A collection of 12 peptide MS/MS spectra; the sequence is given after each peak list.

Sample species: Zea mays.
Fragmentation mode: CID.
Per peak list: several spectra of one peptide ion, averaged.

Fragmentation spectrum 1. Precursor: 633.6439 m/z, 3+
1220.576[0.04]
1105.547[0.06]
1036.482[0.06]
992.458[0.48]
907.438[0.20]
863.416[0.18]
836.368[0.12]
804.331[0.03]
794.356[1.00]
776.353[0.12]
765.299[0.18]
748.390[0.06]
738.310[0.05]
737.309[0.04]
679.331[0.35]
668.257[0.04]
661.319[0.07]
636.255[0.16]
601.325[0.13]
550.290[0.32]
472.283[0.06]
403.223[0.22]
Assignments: 403.223 [y3 +LDR], 550.290 [y4 +F], 679.331 [y5 +E], 794.356 [y6 +D], 907.438 [y7 +I], 1036.482 [y8 +E], 836.368 [y13^2+], 472.283 [b4], 601.325 [b5 +E], 748.390 [b6 +F], 863.416 [b7 +D], 992.458 [b8 +E], 1105.547 [b9 +I], 1220.576 [b10 +D], 661.319 [y5-H2O], 776.353 [y6-H2O], 636.255 [internal PFEFD], 765.299 [internal PFEFDE]
Top hit: KVPFEFDEIDEFLDR, probability 0.99
Theoretical neutral mass: 1897.9098 Da
Bonds covered: 10 of 14

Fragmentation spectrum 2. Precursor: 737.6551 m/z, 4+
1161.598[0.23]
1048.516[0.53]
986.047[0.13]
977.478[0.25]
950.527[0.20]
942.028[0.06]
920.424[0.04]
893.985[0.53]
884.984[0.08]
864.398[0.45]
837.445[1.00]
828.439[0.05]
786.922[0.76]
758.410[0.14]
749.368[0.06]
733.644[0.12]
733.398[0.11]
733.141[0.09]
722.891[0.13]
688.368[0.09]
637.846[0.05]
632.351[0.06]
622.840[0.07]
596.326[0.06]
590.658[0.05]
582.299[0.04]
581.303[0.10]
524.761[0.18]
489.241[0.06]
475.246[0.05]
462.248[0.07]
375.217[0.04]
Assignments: 375.217 [y3 +LDK], 462.248 [y4 +S], 632.351 [y6 +GL], 622.840 [y11^2+], 722.891 [y13^2+ +TV], 758.410 [y14^2+ +A], 786.922 [y15^2+ +G], 837.445 [y16^2+ +T], 893.985 [y17^2+ +L], 596.326 [y17^3+], 950.527 [y18^2+ +I], 986.047 [y19^2+ +A], 749.368 [b6], 864.398 [b7 +D], 977.478 [b8 +I], 489.241 [b8^2+], 1048.516 [b9 +A], 524.761 [b9^2+], 1161.598 [b10 +I], 581.303 [b10^2+], 637.846 [b11^2+ +L], 688.368 [b12^2+ +T], 828.439 [y16-H2O^2+], 884.984 [y17-H2O^2+], 733.141 [p-H2O^4+], 733.398 [p-H2O^4+ M+1], 733.644 [p-H2O^4+ M+2]
Top hit: KTQYLDDIAILTGATVIRDEVGLSLDK, probability 0.99
Theoretical neutral mass: 2946.5914 Da
Bonds covered: 13 of 26

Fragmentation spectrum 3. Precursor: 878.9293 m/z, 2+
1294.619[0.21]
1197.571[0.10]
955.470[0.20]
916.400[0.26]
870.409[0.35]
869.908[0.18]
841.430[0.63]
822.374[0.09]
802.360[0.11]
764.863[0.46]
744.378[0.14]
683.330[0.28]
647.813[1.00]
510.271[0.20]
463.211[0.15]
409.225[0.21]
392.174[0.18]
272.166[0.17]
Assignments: 272.166 [y2 +PR], 409.225 [y3 +H], 510.271 [y4 +T], 744.378 [y6 +PH], 841.430 [y7 +P], 955.470 [y8 +N], 1197.571 [y11 +GGQ], 1294.619 [y12 +P], 647.813 [y12^2+], 683.330 [y13^2+ +A], 764.863 [y14^2+ +Y], 822.374 [y15^2+ +D], 392.174 [b3 +IDY], 463.211 [b4 +A], 802.360 [b8], 916.400 [b9 +N], 869.908 [p-H2O^2+], 870.409 [p-NH3^2+]
Top hit: IDYAPGGQNPPHTHPR, probability 0.99
Theoretical neutral mass: 1755.8441 Da
Bonds covered: 11 of 15

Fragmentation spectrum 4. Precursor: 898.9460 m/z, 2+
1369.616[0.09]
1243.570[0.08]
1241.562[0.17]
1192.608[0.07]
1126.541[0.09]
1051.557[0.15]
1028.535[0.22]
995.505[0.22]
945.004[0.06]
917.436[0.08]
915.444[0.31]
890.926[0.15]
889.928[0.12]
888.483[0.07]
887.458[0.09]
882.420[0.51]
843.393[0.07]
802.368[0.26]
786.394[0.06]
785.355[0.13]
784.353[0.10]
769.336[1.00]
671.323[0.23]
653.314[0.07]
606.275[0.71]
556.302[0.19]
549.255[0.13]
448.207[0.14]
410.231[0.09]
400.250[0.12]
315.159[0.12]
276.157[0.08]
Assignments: 276.157 [y2 +TR], 448.207 [y4 +GD], 549.255 [y5 +T], 606.275 [y6 +G], 769.336 [y7 +Y], 882.420 [y8 +I], 995.505 [y9 +L], 1126.541 [y10 +M], 1241.562 [y11 +D], 1369.616 [y12 +Q], 785.355 [y14^2+ +SL], 315.159 [b4], 556.302 [b6 +LQ], 671.323 [b7 +D], 802.368 [b8 +M], 915.444 [b9 +L], 1028.535 [b10 +I], 410.231 [b5-H2O], 653.314 [b7-H2O], 784.353 [b8-H2O], 887.458 [a9], 889.928 [p-H2O^2+]
Top hit: LGGSLQDMLIYGTGDTR, probability 0.99
Theoretical neutral mass: 1795.8774 Da
Bonds covered: 12 of 16

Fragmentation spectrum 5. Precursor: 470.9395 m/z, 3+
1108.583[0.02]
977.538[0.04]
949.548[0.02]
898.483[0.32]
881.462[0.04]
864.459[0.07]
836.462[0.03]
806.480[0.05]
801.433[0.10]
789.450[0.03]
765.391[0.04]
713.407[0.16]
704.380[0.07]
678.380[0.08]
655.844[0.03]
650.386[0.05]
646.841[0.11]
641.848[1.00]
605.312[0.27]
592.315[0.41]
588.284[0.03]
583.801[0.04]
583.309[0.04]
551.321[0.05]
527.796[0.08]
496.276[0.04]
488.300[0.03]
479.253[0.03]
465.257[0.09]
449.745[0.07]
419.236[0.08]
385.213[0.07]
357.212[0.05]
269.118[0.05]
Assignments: 419.236 [y3 +LMR], 605.312 [y4 +W], 704.380 [y5 +V], 801.433 [y6 +P], 898.483 [y7 +P], 449.745 [y7^2+], 527.796 [y8^2+ +R], 592.315 [y9^2+ +E], 641.848 [y10^2+ +V], 806.480 [b7], 588.284 [y4-NH3], 881.462 [y7-NH3], 583.309 [y9-H2O^2+], 583.801 [y9-NH3^2+], 496.276 [b4-NH3], 789.450 [b7-NH3], 465.257 [p-NH3^3+], 385.213 [internal VER]
Top hit: KVERPPVWLMR, probability 0.99
Theoretical neutral mass: 1409.7966 Da
Bonds covered: 8 of 10

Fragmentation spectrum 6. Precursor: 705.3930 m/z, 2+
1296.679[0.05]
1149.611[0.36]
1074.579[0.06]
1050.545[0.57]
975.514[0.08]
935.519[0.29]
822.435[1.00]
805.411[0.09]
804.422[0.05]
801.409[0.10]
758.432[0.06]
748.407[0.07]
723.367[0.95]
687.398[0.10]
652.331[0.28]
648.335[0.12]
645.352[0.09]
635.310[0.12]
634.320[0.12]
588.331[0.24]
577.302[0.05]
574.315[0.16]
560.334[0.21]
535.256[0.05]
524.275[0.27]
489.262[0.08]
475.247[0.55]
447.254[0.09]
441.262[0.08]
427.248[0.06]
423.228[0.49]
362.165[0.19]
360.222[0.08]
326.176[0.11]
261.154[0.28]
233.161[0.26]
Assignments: 326.176 [y3 +HIG], 423.228 [y4 +P], 524.275 [y5 +T], 652.331 [y6 +Q], 723.367 [y7 +A], 822.435 [y8 +V], 935.519 [y9 +I], 1050.545 [y10 +D], 1149.611 [y11 +V], 1296.679 [y12 +F], 261.154 [b2 +IF], 360.222 [b3 +V], 475.247 [b4 +D], 588.331 [b5 +I], 687.398 [b6 +V], 758.432 [b7 +A], 634.320 [y6-H2O], 635.310 [y6-NH3], 804.422 [y8-H2O], 805.411 [y8-NH3], 233.161 [a2], 447.254 [a4], 560.334 [a5], 362.165 [internal FVD], 427.248 [internal VDIV]
Top hit: IFVDIVAQTPHIG, probability 0.99
Theoretical neutral mass: 1408.7715 Da
Bonds covered: 10 of 12

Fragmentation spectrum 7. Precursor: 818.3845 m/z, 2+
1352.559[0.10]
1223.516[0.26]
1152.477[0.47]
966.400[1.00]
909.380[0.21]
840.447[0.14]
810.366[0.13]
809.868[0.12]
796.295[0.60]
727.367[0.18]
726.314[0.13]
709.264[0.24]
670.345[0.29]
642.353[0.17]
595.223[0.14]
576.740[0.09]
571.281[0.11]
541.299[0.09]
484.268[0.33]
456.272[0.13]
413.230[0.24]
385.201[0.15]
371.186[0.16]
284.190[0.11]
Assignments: 595.223 [y4], 709.264 [y5 +N], 796.295 [y6 +S], 909.380 [y7 +L], 966.400 [y8 +G], 1152.477 [y9 +W], 576.740 [y9^2+], 1223.516 [y10 +A], 1352.559 [y11 +E], 726.314 [y12^2+ +V], 284.190 [b3 +LAV], 413.230 [b4 +E], 484.268 [b5 +A], 670.345 [b6 +W], 727.367 [b7 +G], 840.447 [b8 +L], 456.272 [a5], 642.353 [a6], 809.868 [p-NH3^2+], 371.186 [internal AVEA], 810.366 [p-NH3^2+ M+1]
Top hit: LAVEAWGLSNC(cam)C(cam)QK, probability 0.99
Theoretical neutral mass: 1634.7545 Da
Bonds covered: 9 of 13

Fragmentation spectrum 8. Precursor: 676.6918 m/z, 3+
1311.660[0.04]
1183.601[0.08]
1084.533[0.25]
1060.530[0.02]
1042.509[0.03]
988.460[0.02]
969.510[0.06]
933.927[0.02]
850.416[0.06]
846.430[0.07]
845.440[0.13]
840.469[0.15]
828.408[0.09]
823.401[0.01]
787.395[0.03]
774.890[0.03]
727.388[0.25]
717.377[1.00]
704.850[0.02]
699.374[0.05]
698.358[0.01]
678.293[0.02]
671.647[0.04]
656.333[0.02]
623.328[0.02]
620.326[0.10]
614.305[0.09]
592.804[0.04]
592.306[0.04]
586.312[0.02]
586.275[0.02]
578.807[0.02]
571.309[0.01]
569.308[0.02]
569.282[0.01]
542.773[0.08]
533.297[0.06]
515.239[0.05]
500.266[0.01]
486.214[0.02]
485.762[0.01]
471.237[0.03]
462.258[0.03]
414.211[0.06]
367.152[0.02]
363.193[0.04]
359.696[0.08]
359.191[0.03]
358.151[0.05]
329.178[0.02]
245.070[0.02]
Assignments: 363.193 [y3 +STR], 462.258 [y4 +V], 533.297 [y5 +A], 620.326 [y6 +S], 717.377 [y7 +P], 359.191 [y7^2+], 845.440 [y8 +Q], 329.178 [b3 +KAE], 515.239 [b5 +GE], 614.305 [b6 +V], 727.388 [b7 +I], 840.469 [b8 +L], 969.510 [b9 +E], 1084.533 [b10 +D], 542.773 [b10^2+], 1183.601 [b11 +V], 592.306 [b11^2+], 1311.660 [b12 +Q], 656.333 [b12^2+], 699.374 [y7-H2O], 828.408 [y8-NH3], 414.211 [y8-H2O^2+], 1042.509 [y10-NH3], 586.275 [y11-NH3^2+], 774.890 [b15-H2O^2+], 586.312 [a6], 245.070 [internal ED], 358.151 [internal LED], 471.237 [internal ILED], 592.804 [b11^2+ M+1], 846.430 [y8 M+1]
Top hit: KAEGEVILEDVQPSAVSTR, probability 0.99
Theoretical neutral mass: 2027.0535 Da
Bonds covered: 13 of 18

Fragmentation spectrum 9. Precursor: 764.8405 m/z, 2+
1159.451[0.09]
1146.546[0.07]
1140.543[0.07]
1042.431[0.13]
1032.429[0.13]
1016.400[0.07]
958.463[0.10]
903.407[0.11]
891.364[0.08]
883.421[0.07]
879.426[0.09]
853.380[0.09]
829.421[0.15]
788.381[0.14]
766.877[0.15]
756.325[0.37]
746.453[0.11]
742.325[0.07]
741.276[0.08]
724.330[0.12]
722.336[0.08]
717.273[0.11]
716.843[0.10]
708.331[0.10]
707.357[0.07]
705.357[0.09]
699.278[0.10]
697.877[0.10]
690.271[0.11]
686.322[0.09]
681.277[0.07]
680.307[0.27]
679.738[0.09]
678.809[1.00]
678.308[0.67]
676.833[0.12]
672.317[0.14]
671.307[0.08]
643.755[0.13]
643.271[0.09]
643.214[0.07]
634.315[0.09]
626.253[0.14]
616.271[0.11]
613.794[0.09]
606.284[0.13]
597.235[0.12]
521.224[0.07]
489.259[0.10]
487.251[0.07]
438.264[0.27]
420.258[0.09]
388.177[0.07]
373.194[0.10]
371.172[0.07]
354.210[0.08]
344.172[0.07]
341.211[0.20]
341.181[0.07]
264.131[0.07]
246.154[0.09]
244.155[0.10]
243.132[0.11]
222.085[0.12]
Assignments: 373.194 [y3 +PEK], 487.251 [y4 +N], 634.315 [y5 +F], 788.381 [y7 +GP], 903.407 [y8 +D], 1032.429 [y9 +E], 626.253 [b5], 741.276 [b6 +D], 1042.431 [b9 +GPF], 699.278 [y12-H2O^2+], 756.325 [p-NH3^2+]
Top hit: IMDHEDGPFNPEK, probability 0.99
Theoretical neutral mass: 1527.6664 Da
Bonds covered: 6 of 12

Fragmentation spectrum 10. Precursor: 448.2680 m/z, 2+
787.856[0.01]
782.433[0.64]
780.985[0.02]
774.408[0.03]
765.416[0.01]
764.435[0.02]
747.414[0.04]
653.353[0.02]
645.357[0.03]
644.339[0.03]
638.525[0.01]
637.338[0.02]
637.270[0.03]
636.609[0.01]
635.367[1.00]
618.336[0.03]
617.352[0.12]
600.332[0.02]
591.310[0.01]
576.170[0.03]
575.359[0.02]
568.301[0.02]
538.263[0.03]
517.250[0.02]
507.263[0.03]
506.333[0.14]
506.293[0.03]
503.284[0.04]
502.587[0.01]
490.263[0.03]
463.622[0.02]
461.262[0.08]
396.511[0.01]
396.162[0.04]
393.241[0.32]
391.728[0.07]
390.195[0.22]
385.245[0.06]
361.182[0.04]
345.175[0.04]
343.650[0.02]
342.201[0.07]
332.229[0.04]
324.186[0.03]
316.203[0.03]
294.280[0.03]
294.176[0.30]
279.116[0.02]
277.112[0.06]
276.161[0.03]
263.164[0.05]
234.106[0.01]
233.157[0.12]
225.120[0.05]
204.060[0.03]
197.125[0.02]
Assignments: 294.176 [y2 +FK], 393.241 [y3 +V], 506.333 [y4 +L], 635.367 [y5 +E], 782.433 [y6 +F], 391.728 [y6^2+], 390.195 [b3 +LFE], 503.284 [b4 +L], 617.352 [y5-H2O], 618.336 [y5-NH3], 764.435 [y6-H2O], 765.416 [y6-NH3], 233.157 [a2], 277.112 [internal FE], 324.186 [internal ELV-H2O], 342.201 [internal ELV]
Top hit: LFELVFK, probability 0.99
Theoretical neutral mass: 894.5215 Da
Bonds covered: 5 of 6

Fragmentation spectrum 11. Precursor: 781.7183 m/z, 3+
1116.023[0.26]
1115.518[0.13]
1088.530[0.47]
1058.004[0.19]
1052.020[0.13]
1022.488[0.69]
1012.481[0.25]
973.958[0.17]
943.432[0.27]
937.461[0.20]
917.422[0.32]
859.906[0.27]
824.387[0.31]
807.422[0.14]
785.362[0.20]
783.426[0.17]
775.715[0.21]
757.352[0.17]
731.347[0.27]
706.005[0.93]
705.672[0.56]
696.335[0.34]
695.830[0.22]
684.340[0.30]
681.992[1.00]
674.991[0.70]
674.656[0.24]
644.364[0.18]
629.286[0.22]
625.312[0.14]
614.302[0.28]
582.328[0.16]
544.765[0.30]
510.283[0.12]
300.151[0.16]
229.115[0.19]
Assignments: 644.364 [y6], 807.422 [y7 +Y], 614.302 [y11^2+], 695.830 [y12^2+ +Y], 731.347 [y13^2+ +A], 824.387 [y14^2+ +W], 859.906 [y15^2+ +A], 917.422 [y16^2+ +D], 973.958 [y17^2+ +L], 1022.488 [y18^2+ +P], 681.992 [y18^3+], 1058.004 [y19^2+ +A], 705.672 [y19^3+], 1115.518 [y20^2+ +D], 229.115 [b2 +LD], 300.151 [b3 +A], 510.283 [b5 +PL], 625.312 [b6 +D], 696.335 [y12^2+ M+1], 706.005 [y19^3+ M+1], 1116.023 [y20^2+ M+1]
Top hit: LDAPLDAWAYPDHAYPTTVAR, probability 0.99
Theoretical neutral mass: 2342.1331 Da
Bonds covered: 12 of 20

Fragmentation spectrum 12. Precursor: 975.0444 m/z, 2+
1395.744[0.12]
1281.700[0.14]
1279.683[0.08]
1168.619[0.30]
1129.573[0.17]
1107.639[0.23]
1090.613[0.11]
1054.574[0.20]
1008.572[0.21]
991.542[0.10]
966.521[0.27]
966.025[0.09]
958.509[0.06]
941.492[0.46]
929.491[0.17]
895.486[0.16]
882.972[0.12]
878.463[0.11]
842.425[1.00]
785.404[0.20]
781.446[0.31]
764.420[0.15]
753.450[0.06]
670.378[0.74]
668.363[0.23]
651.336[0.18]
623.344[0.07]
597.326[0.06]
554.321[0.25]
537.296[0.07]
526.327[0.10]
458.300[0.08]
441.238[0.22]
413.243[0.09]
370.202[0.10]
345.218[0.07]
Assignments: 345.218 [y3 +VAR], 458.300 [y4 +L], 670.378 [y6 +PD], 785.404 [y7 +D], 842.425 [y8 +G], 941.492 [y9 +V], 1054.574 [y10 +L], 1168.619 [y11 +N], 1281.700 [y12 +L], 1395.744 [y13 +N], 882.972 [y17^2+], 370.202 [b4], 441.238 [b5 +A], 554.321 [b6 +L], 668.363 [b7 +N], 781.446 [b8 +L], 895.486 [b9 +N], 1008.572 [b10 +L], 1107.639 [b11 +V], 1279.683 [b13 +GD], 537.296 [b6-NH3], 651.336 [b7-NH3], 764.420 [b8-NH3], 878.463 [b9-NH3], 991.542 [b10-NH3], 1090.613 [b11-NH3], 413.243 [a5], 526.327 [a6], 753.450 [a8], 966.025 [p-H2O^2+], 966.521 [p-NH3^2+]
Top hit: LAGQALNLNLVGDPDLVAR, probability 0.99
Theoretical neutral mass: 1948.0742 Da
Bonds covered: 13 of 18